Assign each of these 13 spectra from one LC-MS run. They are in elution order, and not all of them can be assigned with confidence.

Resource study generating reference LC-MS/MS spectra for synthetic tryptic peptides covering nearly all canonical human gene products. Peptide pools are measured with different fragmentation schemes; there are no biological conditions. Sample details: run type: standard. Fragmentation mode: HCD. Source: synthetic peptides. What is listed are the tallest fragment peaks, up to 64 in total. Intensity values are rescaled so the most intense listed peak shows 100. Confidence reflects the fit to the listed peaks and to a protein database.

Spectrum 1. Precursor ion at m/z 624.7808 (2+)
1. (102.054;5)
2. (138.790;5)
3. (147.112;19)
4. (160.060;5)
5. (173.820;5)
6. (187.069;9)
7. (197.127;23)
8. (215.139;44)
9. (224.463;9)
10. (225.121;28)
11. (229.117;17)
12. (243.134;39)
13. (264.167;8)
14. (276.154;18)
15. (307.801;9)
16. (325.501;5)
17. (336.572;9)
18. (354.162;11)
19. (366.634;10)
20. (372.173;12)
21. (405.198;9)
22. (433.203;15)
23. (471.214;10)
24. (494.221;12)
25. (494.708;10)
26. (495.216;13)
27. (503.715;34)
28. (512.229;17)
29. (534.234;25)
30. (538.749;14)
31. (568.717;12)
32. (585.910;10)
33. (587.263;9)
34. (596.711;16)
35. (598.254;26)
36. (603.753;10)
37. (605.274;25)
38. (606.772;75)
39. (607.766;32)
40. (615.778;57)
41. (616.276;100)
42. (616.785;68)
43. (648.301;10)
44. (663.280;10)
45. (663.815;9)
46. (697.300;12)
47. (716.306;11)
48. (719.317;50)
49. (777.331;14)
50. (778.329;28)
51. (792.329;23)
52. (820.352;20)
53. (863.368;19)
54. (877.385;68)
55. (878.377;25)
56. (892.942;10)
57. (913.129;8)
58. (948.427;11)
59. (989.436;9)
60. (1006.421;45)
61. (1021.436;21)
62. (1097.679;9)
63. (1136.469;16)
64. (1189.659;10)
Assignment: ELEGTNAEEEK, probability 0.99
Modified residues: none
Order not fixed by the main ion series: E1-L2
Marked peaks:
- y1, 147.112
- y2, 276.154
- y3, 405.198
- y4, 534.234
- y5, 605.274
- y6, 719.317
- y7, 820.352
- y8, 877.385
- y9, 1006.421
- y9^2, 503.715
- b2, 243.134
- b3, 372.173
- y5-H2O, 587.263
- y9-H2O^2, 494.708
- y9-NH3^2, 495.216
- b2-H2O, 225.121
- b3-H2O, 354.162
- b5-H2O, 512.229
- b7-H2O, 697.300
- a1, 102.054
- a2, 215.139
- precursor-H2O^2, 615.778
- precursor-NH3^2, 616.276
- int(EG), 187.069

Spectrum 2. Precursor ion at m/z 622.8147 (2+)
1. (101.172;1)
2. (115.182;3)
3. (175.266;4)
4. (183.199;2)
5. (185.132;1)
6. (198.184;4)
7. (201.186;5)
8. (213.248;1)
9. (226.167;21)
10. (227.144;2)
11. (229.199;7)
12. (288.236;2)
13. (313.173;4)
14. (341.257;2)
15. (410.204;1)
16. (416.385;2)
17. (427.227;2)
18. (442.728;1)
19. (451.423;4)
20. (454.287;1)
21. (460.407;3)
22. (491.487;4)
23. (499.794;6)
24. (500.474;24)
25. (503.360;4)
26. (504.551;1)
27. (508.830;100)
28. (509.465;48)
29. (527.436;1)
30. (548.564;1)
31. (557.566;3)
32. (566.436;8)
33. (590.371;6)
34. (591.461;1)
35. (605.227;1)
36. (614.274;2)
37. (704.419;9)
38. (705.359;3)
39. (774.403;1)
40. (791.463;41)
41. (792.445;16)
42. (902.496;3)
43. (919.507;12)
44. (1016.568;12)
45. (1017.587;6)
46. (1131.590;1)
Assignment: IDPQSNSSQLR, probability 0.60
Marked peaks: -

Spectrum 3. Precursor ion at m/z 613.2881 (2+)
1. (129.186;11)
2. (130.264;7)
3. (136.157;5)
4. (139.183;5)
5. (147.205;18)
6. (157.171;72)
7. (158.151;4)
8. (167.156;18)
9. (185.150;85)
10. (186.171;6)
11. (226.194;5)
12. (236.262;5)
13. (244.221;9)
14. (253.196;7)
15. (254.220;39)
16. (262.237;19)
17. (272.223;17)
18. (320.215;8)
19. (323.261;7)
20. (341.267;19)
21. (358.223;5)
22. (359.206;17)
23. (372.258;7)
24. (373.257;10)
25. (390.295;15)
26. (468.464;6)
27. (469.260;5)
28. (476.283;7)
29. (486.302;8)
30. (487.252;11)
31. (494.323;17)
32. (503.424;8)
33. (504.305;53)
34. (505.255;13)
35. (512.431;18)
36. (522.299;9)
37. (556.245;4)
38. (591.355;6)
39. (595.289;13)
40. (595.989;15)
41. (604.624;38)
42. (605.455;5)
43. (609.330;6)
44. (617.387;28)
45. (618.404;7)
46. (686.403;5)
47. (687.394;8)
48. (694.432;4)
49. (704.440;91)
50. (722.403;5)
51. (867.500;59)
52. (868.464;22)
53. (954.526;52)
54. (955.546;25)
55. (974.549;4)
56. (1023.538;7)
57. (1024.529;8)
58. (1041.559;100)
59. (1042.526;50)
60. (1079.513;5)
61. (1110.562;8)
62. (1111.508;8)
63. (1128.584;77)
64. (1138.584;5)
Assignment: PSSSYSLNQDK, probability 0.60
Marked peaks:
- y10-NH3, 1111.508
- y10-NH3^2, 556.245

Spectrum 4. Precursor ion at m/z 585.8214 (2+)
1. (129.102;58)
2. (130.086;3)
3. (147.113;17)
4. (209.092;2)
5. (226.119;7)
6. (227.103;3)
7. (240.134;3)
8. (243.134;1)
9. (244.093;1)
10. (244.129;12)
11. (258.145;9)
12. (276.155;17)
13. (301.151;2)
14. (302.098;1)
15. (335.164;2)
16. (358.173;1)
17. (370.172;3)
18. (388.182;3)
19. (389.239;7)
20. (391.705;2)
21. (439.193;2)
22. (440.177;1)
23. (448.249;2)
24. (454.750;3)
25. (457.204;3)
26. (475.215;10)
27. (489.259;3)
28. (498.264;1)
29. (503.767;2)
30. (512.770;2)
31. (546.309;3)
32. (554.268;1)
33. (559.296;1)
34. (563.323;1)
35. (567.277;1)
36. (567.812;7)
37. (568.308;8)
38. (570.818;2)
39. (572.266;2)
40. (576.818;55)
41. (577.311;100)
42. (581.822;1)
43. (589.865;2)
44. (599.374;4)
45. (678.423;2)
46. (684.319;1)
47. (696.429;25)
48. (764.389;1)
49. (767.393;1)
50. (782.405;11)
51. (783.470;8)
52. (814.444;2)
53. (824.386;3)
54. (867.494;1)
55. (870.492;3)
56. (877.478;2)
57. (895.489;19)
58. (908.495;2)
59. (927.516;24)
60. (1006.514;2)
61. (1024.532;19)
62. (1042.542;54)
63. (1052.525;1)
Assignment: KDGSSPPLLEK, probability 0.99
Modified residues: none
Order not fixed by the main ion series: none
Marked peaks:
- y1, 147.113
- y2, 276.155
- y3, 389.239
- y5, 599.374
- y6, 696.429
- y8, 870.492
- y9, 927.516
- y10, 1042.542
- b2, 244.129
- b3, 301.151
- b4, 388.182
- b5, 475.215
- b6, 572.266
- b7^2, 335.164
- b8, 782.405
- b8^2, 391.705
- b9, 895.489
- b9^2, 448.249
- b10, 1024.532
- b10^2, 512.770
- y1-H2O, 129.102
- y1-NH3, 130.086
- y2-H2O, 258.145
- y6-H2O, 678.423
- b2-H2O, 226.119
- b2-NH3, 227.103
- b4-H2O, 370.172
- b5-H2O, 457.204
- b8-H2O, 764.389
- b9-H2O, 877.478
- b10-H2O, 1006.514
- b10-H2O^2, 503.767
- a9, 867.494
- precursor-H2O^2, 576.818
- precursor-NH3^2, 577.311
- int(LE), 243.134

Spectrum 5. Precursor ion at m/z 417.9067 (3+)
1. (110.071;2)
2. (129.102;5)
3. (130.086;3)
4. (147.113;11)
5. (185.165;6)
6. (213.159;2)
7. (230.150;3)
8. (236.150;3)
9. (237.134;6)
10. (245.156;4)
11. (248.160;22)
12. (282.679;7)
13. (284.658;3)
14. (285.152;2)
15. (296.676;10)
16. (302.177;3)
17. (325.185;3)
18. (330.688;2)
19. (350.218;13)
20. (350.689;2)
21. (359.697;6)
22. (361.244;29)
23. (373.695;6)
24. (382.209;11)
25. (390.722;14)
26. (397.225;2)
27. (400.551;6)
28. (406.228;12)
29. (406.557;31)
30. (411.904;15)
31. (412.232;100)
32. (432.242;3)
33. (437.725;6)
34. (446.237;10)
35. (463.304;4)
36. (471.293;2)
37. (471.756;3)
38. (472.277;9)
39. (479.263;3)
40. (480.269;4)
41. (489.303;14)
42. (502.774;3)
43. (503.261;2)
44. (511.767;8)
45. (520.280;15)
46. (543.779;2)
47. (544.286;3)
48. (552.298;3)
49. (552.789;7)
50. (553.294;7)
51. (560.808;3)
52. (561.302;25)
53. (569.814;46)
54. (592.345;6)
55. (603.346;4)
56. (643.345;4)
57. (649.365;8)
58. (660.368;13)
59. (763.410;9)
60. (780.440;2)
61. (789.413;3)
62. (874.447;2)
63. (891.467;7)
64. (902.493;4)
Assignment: LVHLEGNQLTK, probability 0.99
Modified residues: none
Order not fixed by the main ion series: none
Marked peaks:
- y1, 147.113
- y2, 248.160
- y3, 361.244
- y4, 489.303
- y4^2, 245.156
- y5, 603.346
- y5^2, 302.177
- y6, 660.368
- y6^2, 330.688
- y7, 789.413
- y8, 902.493
- y9^2, 520.280
- y10^2, 569.814
- b2, 213.159
- b3, 350.218
- b4, 463.304
- b5, 592.345
- b5^2, 296.676
- b6, 649.365
- b6^2, 325.185
- b7, 763.410
- b7^2, 382.209
- b8, 891.467
- b8^2, 446.237
- y1-H2O, 129.102
- y1-NH3, 130.086
- y2-H2O, 230.150
- y4-H2O, 471.293
- y4-NH3, 472.277
- y4-H2O^2, 236.150
- y6-NH3, 643.345
- y9-NH3^2, 511.767
- y10-H2O^2, 560.808
- y10-NH3^2, 561.302
- b7-NH3^2, 373.695
- b8-NH3, 874.447
- b8-NH3^2, 437.725
- a2, 185.165
- precursor-H2O^3, 411.904
- precursor-NH3^3, 412.232
- int(VH), 237.134
- int(VHLE), 479.263
- Imm-H, 110.071

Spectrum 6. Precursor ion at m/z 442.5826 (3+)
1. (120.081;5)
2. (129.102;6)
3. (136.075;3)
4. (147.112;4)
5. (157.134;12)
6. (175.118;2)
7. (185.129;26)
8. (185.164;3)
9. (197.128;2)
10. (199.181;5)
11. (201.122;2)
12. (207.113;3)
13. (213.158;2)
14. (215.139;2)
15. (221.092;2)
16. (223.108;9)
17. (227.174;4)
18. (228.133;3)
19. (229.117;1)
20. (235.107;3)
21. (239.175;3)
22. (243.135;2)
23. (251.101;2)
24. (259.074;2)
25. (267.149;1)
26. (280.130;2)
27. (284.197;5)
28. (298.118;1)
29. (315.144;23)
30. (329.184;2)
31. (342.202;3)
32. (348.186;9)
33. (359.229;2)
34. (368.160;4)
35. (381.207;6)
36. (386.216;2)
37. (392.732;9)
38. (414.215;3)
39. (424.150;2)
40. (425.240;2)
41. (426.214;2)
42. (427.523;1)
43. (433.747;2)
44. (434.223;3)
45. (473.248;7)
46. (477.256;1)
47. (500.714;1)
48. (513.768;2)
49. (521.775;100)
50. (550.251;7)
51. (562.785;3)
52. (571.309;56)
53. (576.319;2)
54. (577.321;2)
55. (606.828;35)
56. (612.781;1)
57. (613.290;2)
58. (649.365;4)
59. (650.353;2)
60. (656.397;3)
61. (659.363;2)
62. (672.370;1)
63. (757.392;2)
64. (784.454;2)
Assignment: LAVPPRETWTR, probability 0.99
Modified residues: none
Order not fixed by the main ion series: P5-T10
Marked peaks:
- y1, 175.118
- y7^2, 473.248
- y8^2, 521.775
- y8^3, 348.186
- y9^2, 571.309
- y9^3, 381.207
- y10^2, 606.828
- b2, 185.129
- b3, 284.197
- b10^2, 576.319
- a2, 157.134
- int(VP), 197.128

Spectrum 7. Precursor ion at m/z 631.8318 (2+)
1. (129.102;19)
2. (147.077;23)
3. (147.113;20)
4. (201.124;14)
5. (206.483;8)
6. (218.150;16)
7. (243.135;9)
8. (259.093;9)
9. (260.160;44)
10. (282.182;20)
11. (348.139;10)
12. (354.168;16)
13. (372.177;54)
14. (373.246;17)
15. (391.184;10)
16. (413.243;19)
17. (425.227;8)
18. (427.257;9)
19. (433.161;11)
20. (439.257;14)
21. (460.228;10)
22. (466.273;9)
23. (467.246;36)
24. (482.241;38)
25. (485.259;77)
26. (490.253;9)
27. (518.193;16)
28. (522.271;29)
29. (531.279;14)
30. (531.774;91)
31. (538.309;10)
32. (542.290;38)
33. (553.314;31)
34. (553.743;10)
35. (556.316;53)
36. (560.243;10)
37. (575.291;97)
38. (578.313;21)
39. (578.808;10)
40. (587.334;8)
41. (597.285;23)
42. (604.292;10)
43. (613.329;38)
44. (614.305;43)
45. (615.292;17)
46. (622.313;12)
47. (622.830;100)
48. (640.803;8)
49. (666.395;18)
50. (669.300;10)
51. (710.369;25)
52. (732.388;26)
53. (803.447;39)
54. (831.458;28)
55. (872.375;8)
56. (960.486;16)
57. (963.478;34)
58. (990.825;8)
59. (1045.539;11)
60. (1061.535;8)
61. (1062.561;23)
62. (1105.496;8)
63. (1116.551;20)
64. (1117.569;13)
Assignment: ISVC[Carbamidomethyl]HISTFAK, probability 0.99
Modified residues: carbamidomethylation on C4
Order not fixed by the main ion series: T8-F9
Marked peaks:
- y1, 147.113
- y2, 218.150
- y4, 466.273
- y6, 666.395
- y7, 803.447
- y8, 963.478
- y8^2, 482.241
- y9, 1062.561
- y9^2, 531.774
- y10^2, 575.291
- b2, 201.124
- b4, 460.228
- b5, 597.285
- b6, 710.369
- b9, 1045.539
- b10, 1116.551
- y1-H2O, 129.102
- b3-H2O, 282.182
- precursor-H2O^2, 622.830

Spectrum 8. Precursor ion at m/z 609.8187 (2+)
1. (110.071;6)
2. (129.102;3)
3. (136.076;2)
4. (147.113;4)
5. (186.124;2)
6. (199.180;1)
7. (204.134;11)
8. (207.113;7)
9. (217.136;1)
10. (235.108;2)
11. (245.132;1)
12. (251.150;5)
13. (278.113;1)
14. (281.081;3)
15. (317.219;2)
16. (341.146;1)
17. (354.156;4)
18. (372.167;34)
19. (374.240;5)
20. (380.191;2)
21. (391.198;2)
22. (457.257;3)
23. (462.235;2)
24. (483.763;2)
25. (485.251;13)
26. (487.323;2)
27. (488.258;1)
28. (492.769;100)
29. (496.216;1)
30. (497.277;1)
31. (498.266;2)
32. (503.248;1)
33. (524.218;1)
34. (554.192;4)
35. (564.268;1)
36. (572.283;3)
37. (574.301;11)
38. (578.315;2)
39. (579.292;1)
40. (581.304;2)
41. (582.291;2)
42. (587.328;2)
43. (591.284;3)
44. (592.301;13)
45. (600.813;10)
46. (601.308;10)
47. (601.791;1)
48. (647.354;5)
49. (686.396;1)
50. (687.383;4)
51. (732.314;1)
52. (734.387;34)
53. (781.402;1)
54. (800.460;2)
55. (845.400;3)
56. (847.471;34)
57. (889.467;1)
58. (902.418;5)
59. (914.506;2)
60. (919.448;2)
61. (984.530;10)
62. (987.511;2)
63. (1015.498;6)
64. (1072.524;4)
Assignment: AYHLSC[Carbamidomethyl]LGLGK, probability 0.99
Modified residues: carbamidomethylation on C6
Order not fixed by the main ion series: none
Marked peaks:
- y1, 147.113
- y2, 204.134
- y3, 317.219
- y4, 374.240
- y5, 487.323
- y6, 647.354
- y7, 734.387
- y8, 847.471
- y9, 984.530
- y9^2, 492.769
- y10^2, 574.301
- b2, 235.108
- b3, 372.167
- b4, 485.251
- b5, 572.283
- b6, 732.314
- b7, 845.400
- b8, 902.418
- b9, 1015.498
- b10, 1072.524
- y1-H2O, 129.102
- y2-H2O, 186.124
- y9-H2O^2, 483.763
- b3-H2O, 354.156
- a2, 207.113
- a4, 457.257
- a9, 987.511
- precursor-H2O^2, 600.813
- precursor-NH3^2, 601.308
- int(HL), 251.150
- Imm-H, 110.071
- Imm-Y, 136.076

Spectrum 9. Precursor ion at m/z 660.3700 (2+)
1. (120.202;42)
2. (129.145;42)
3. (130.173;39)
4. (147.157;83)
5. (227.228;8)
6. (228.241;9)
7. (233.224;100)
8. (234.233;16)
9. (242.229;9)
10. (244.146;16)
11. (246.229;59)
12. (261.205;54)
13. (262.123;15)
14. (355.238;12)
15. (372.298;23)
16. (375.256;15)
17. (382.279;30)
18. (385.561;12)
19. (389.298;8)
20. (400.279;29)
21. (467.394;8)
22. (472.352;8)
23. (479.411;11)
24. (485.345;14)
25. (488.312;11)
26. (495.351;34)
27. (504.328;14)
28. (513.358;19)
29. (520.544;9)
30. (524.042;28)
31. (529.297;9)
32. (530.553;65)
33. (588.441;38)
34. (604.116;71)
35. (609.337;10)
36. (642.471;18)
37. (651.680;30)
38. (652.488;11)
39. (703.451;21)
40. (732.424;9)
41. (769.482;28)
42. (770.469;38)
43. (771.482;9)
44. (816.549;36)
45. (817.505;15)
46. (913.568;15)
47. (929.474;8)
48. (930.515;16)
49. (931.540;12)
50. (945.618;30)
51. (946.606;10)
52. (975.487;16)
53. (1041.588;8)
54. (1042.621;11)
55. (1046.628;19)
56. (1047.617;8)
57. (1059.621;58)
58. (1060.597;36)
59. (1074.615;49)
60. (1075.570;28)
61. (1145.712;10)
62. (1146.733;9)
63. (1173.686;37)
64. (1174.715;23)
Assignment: LFNELDRSVVK, probability 0.60
Marked peaks:
- b8, 975.487
- y9-H2O, 1041.588

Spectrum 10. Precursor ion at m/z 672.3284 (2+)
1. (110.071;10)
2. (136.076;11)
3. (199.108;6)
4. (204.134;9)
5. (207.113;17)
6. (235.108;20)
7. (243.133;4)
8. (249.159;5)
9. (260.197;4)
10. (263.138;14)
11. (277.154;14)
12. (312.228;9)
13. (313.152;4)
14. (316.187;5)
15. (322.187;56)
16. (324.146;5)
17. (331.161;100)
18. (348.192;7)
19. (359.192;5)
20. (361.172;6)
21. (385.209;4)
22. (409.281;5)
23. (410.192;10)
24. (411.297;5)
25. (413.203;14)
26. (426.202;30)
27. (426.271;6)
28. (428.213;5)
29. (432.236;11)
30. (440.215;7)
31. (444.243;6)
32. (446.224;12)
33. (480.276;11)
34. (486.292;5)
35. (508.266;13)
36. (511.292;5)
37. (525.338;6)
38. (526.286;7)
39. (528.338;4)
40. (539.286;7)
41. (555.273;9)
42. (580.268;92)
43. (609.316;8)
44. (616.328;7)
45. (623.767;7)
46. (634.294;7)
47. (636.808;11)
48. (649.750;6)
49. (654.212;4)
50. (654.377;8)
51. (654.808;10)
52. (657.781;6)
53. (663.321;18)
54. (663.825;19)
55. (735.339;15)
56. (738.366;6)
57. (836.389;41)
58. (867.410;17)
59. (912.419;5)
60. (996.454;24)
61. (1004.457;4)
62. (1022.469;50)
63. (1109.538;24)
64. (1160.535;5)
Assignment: ALHWTTSDWAR, probability 0.99
Modified residues: none
Order not fixed by the main ion series: S7-D8, W9-R11
Marked peaks:
- y3, 432.236
- y5, 634.294
- y6, 735.339
- y7, 836.389
- y8, 1022.469
- y9^2, 580.268
- y10^2, 636.808
- b3, 322.187
- b4, 508.266
- b5, 609.316
- b8, 912.419
- y8-H2O, 1004.457
- precursor-H2O^2, 663.321
- int(HW), 324.146
- Imm-H, 110.071
- precursor-H2O^2+i, 663.825
Probable second peptide in the scan: AYLEEEEYLGK, charge 2, m/z 672.32; its peaks: y2 204.134, b2 235.108, b3 348.192, y6 738.366, y7 867.410, y8 996.454, y9 1109.538

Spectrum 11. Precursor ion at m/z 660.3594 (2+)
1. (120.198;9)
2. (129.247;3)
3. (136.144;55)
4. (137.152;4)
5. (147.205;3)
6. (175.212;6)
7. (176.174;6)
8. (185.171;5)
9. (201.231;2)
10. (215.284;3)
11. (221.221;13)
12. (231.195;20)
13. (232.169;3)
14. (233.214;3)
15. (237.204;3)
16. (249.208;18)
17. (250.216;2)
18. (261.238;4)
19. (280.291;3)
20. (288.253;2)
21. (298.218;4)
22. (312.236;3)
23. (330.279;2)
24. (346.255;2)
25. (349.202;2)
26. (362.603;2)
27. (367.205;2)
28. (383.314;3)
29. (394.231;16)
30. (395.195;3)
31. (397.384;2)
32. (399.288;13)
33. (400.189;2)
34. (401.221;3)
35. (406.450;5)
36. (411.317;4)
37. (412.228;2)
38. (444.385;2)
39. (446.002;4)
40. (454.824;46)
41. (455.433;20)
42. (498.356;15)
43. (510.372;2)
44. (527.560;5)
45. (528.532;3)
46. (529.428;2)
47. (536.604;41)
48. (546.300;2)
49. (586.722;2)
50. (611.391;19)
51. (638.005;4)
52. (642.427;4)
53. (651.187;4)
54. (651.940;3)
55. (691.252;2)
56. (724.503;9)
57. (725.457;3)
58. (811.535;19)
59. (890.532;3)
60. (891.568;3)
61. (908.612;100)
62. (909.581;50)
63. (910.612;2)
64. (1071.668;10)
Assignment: FTYPSLLVSHR, probability 0.60
Marked peaks:
- y8-H2O, 890.532

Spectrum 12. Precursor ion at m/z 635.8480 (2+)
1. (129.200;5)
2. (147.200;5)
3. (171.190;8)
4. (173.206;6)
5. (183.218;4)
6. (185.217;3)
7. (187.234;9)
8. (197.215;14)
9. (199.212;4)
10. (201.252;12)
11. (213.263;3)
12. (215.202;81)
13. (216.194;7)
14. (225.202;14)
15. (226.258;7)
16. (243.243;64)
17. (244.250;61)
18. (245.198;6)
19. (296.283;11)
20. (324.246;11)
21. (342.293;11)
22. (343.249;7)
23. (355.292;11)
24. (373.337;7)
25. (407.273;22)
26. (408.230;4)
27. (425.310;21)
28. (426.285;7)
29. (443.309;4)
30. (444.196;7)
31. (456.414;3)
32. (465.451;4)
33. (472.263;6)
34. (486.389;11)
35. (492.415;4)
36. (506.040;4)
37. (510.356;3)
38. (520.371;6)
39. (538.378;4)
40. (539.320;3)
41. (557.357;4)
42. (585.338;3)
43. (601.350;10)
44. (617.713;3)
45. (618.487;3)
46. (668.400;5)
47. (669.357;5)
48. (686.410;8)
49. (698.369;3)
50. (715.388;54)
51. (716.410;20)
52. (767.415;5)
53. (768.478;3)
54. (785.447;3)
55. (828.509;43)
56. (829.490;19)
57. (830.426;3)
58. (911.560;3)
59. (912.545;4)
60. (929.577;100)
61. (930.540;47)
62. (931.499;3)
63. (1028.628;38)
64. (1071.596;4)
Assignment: ELVTLNDLEPK, probability 0.60
Marked peaks: -

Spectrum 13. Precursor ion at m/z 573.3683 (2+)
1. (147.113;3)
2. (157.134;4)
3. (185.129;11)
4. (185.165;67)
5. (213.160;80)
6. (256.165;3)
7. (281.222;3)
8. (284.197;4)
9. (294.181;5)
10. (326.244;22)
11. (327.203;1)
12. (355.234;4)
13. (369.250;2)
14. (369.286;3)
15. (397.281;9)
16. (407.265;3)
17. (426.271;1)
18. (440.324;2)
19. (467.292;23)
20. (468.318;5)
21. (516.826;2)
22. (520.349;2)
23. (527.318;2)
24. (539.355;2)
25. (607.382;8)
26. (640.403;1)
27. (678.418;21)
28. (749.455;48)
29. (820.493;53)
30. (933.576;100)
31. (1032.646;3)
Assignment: LVLAAASLLFK, probability 0.99
Modified residues: none
Order not fixed by the main ion series: none
Marked peaks:
- y1, 147.113
- y2, 294.181
- y3, 407.265
- y4, 520.349
- y5, 607.382
- y6, 678.418
- y7, 749.455
- y8, 820.493
- y9, 933.576
- y9^2, 467.292
- y10, 1032.646
- y10^2, 516.826
- b2, 213.160
- b3, 326.244
- b4, 397.281
- b5, 468.318
- b6, 539.355
- a2, 185.165
- a4, 369.286
- a5, 440.324
- int(LA-CO), 157.134
- int(LA), 185.129
- int(LAA), 256.165
- int(VLA), 284.197
- int(LAAA), 327.203
- int(VLAA), 355.234